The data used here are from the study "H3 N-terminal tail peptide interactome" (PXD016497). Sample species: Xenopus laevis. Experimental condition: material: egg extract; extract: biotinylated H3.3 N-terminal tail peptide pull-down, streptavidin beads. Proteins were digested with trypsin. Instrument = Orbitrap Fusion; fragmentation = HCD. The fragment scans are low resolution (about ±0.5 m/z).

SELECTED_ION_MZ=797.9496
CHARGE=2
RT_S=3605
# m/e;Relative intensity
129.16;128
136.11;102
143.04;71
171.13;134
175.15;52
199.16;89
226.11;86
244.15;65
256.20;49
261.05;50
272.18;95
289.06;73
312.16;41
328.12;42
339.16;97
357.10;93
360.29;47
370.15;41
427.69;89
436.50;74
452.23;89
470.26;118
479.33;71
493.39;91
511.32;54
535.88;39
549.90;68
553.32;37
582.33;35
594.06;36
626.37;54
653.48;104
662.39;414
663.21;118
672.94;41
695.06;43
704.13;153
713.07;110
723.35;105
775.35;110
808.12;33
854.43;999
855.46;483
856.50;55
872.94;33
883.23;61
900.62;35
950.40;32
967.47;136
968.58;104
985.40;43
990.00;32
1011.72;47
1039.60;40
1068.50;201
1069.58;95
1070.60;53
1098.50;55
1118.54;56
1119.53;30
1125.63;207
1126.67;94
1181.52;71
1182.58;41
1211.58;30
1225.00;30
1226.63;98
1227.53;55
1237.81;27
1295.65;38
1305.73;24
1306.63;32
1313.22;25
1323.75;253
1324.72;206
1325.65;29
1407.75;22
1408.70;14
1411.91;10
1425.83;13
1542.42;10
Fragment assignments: y9 (854.43) | y9 M+1 (855.46) | y14^2+ (662.39) | y14 (1323.75) | y12 (1125.63) | y14 M+1 (1324.72) | y11 (1068.50) | y15-18^2+ (704.13) | y10 (967.47) | b2 (171.13) | b5 (470.26) | y15^2+ (713.07) | b8-18 (723.35) | y10 M+1 (968.58) | y14-18^2+ (653.48) | y13 (1226.63) | y11 M+1 (1069.58) | b3 (272.18) | y12 M+1 (1126.67) | b5-18 (452.23) | y9^2+ (427.69) | y3 (289.06) | a2 (143.04) | a3 (244.15) | y13 M+1 (1227.53) | y1 (175.15) | y4 (360.29) | y14-18 (1305.73) | y15-17 (1407.75) | y15-17 M+1 (1408.70)
Potential peptides:
  GLTPTGTLPQGVLAGGR: 99%
Modified residues: none; Chemical formula: C69H119N21O22; Error: +0.5 ppm; Taxon: Xenopus laevis; Order taken from the database: G1-L2, P9-L13